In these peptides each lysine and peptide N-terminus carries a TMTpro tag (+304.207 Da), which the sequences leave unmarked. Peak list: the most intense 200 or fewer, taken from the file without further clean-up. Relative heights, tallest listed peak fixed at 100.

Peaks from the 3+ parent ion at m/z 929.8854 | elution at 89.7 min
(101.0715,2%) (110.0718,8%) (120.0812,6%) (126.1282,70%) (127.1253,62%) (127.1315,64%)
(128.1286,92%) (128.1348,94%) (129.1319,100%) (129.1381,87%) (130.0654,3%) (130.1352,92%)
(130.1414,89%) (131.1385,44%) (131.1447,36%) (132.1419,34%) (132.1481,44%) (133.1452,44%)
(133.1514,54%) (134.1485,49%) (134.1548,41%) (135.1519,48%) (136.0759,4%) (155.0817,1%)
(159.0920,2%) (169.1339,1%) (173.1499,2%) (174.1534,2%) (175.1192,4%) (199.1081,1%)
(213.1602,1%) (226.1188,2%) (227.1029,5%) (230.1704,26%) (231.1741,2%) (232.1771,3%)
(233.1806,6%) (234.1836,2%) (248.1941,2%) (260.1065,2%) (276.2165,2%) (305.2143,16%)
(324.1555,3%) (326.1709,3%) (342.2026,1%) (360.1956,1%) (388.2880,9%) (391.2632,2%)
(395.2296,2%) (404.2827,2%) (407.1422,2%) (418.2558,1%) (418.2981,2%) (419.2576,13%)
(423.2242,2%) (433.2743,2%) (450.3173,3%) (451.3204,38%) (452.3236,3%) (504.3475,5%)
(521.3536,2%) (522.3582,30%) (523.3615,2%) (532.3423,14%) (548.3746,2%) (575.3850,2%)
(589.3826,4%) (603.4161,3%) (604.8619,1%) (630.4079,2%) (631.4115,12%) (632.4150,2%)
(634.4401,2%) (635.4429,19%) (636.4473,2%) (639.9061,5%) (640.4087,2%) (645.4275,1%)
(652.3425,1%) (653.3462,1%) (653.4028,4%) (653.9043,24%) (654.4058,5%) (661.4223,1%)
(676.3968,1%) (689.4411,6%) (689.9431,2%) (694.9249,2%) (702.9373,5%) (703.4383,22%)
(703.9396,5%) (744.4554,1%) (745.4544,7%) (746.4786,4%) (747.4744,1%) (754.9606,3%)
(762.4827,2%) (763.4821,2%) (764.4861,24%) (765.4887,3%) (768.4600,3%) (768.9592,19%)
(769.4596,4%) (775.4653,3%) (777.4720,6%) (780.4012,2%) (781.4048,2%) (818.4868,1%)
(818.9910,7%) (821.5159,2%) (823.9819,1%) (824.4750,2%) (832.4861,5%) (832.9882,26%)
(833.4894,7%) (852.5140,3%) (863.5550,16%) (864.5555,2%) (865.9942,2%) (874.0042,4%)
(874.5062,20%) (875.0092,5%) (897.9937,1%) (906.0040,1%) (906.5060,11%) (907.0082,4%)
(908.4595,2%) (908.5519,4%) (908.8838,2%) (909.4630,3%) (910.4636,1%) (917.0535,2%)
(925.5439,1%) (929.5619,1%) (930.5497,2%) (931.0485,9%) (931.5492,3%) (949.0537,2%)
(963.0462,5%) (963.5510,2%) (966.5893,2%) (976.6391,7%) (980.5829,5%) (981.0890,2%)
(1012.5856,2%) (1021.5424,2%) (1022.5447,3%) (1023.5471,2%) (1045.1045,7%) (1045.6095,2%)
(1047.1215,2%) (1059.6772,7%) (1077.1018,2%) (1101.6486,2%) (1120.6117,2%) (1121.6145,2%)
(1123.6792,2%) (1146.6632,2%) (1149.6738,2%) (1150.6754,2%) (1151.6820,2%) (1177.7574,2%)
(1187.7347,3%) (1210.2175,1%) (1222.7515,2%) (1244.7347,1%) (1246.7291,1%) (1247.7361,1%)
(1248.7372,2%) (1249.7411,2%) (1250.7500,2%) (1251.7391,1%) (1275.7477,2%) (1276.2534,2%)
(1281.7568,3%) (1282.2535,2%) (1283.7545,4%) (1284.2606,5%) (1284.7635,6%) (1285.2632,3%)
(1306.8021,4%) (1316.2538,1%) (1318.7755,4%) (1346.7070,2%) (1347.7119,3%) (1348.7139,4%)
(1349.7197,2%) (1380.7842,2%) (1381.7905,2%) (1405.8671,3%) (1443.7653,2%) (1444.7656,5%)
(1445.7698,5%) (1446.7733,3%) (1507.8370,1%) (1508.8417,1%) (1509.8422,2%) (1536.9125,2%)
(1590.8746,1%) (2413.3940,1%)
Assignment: NLVNKEVMQM(ox)LVELAK
Est. probability: 99%
Modified residues: oxidation on M10
Chemical formula: C105[13C]21H218N24[15N]6O34S2
Precursor error: +4.4 ppm
Bond coverage: 15 of 15
Residues the ladder does not order: none
Fragment ions: reporter ion at 129.1319, reporter ion at 128.1348, reporter ion at 130.1352, reporter ion at 128.1286, reporter ion at 130.1414, reporter ion at 129.1381, reporter ion at 126.1282, reporter ion at 127.1315, reporter ion at 127.1253, reporter ion at 133.1514, reporter ion at 134.1485, reporter ion at 135.1519, reporter ion at 131.1385, reporter ion at 132.1481, reporter ion at 133.1452, reporter ion at 134.1548, y1 at 451.3204, reporter ion at 131.1447, reporter ion at 132.1419, y2 at 522.3582, b9++ at 832.9882, y4 at 764.4861, b6++ at 653.9043, b7++ at 703.4383, b8++ at 768.9592, y3 at 635.4429, y5 at 863.5550, tag ion at 305.2143, b2 at 532.3423, b1 at 419.2576, b3 at 631.4115, b10++ at 906.5060, y7-CH4SO at 1059.6772, b4 at 745.4544, b9++ iso1 at 833.4894, y6 at 976.6391, b6++ iso1 at 654.4058, a2 at 504.3475, b7++ iso1 at 703.9396, b11++ at 963.0462, b6 at 1306.8021, parent-CH4SO+++ at 908.5519, b5++ at 589.3826, y9-CH4SO at 1318.7755, y4-H2O at 746.4786, b8++ iso1 at 769.4596, b10++ iso1 at 907.0082, y1 iso1 at 452.3236, b7 at 1405.8671, y8-CH4SO at 1187.7347, y4 iso1 at 765.4887, internal VNKE at 775.4653, a3 at 603.4161, b13++ at 1077.1018, imm Q at 101.0715, b9-NH3++ at 824.4750, b11++ iso1 at 963.5510, y2 iso1 at 523.3615, parent-CH4SO+++ iso1 at 908.8838, b12++ at 1012.5856, b8 at 1536.9125, y7 at 1123.6792, internal MQ at 260.1065, y5 iso1 at 864.5555, internal MQM(ox) at 407.1422, b5 at 1177.7574, a1 at 391.2632, b3 iso1 at 632.4150, y3 iso1 at 636.4473, b7-NH3++ at 694.9249, internal LVE at 342.2026, internal M(ox)LV at 360.1956, internal NKE at 676.3968, b9-H2O++ at 823.9819, internal KEV at 661.4223, b10-NH3++ at 897.9937, internal LV at 213.1602

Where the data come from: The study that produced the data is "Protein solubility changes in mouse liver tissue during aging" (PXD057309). Sample source (organism): Mus musculus. Experimental condition: run type: fraction series; material: liver; fraction: 15. The peptides come from proteins digested with trypsin. The peptide ions were fragmented by HCD; the mass spectrometer was Orbitrap Exploris 480.